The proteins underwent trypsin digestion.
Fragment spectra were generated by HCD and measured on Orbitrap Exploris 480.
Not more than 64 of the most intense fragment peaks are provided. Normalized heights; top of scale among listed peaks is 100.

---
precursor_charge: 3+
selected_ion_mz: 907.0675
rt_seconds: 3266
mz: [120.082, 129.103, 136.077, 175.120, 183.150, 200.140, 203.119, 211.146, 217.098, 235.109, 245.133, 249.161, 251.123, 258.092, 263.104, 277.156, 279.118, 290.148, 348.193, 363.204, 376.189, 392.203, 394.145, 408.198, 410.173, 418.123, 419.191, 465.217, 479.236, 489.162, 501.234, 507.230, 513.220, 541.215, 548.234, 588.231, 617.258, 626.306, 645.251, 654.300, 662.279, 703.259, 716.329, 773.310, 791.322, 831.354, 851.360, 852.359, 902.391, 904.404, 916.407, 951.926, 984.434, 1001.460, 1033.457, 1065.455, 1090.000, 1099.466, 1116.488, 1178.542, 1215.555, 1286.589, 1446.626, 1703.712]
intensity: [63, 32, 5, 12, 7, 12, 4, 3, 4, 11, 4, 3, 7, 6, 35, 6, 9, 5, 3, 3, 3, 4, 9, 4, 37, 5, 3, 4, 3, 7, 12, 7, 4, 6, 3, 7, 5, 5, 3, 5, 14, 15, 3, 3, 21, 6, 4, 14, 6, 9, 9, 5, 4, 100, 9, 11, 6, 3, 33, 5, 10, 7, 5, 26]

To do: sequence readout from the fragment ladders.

A precursor at m/z 907.0675 with charge 3+ means a neutral mass of 2718.181 Da.

y series (read from the C-terminus; start 19.018, water plus a proton):
y1 175.120: +156.102 = R
y2 290.148: +115.028 = D
y3 419.191: +129.043 = E
y4 548.234: +129.043 = E
y5 662.279: +114.045 = N
y6 791.322: +129.043 = E
y7 904.404: +113.082 = L/I
y8 1001.460: +97.056 = P
y9 1116.488: +115.028 = D
y10 1215.555: +99.067 = V
y11 1286.589: +71.034 = A
y12 1446.626: +160.037 = C(+57.02)
y14 1703.712: +257.086 = possibly C(+57.02) + P, or E + Q (order not shown)
The gap from the last y ion to the whole peptide (MH+) is 1015.48, which corresponds to a gap that this step does not resolve

b series from the N-terminal end, starting value H+ (1.007):
b2 263.104: +262.097 = possibly D + F, or M + M (order not shown)
b3 410.173: +147.069 = F
b4 541.215: +131.042 = M
b5 654.300: +113.085 = L/I

From b 654.300, y 1703.712 and the neutral mass: 362.18 = a gap that this step does not resolve

Reading, N- to C-terminus: [262.097]FML[362.18][257.086]C[Carbamidomethyl]AVDPLENEEDR (unresolved stretches are given as masses). I and L are not distinguished.

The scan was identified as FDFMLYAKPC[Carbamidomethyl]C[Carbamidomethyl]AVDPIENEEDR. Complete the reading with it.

Gap 262.097 -> FD (262.095)
Gap 362.18 -> YAK (362.195)
Gap 257.086 -> PC[Carbamidomethyl] (257.083)
Its calculated mass is 2718.176 Da, and the precursor gives 2718.181.

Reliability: secure, 99%
Peak assignments: Imm-F (120.082), Imm-Y (136.077), y1 (175.120), internal-PI-CO (183.150), internal-AK (200.140), internal-PI (211.146), a2 (235.109), internal-ML (245.133), internal-LY-CO (249.161), internal-FM-CO (251.123), internal-PC[Carbamidomethyl] (258.092), b2 (263.104), internal-LY (277.156), internal-FM (279.118), y2 (290.148), internal-LYA (348.193), internal-YAK (363.204), internal-FML (392.203), internal-DFM (394.145), internal-MLY (408.198), b3 (410.173), internal-PC[Carbamidomethyl]C[Carbamidomethyl] (418.123), y3 (419.191), internal-MLYA (479.236), internal-PC[Carbamidomethyl]C[Carbamidomethyl]A (489.162), y8++ (501.234), internal-DFML (507.230), a4 (513.220), b4 (541.215), y4 (548.234), internal-PC[Carbamidomethyl]C[Carbamidomethyl]AV (588.231), a5 (626.306), y5-NH3 (645.251), b5 (654.300), y5 (662.279), internal-PC[Carbamidomethyl]C[Carbamidomethyl]AVD (703.259), y6-H2O (773.310), y6 (791.322), b14-NH3++ (851.360), y14++ (852.359), y7 (904.404), y15++ (916.407), y16++ (951.926), y8-NH3 (984.434), y8 (1001.460), y17++ (1033.457), y18++ (1090.000), y9-NH3 (1099.466), y9 (1116.488), y10 (1215.555), y11 (1286.589), y12 (1446.626), y14 (1703.712)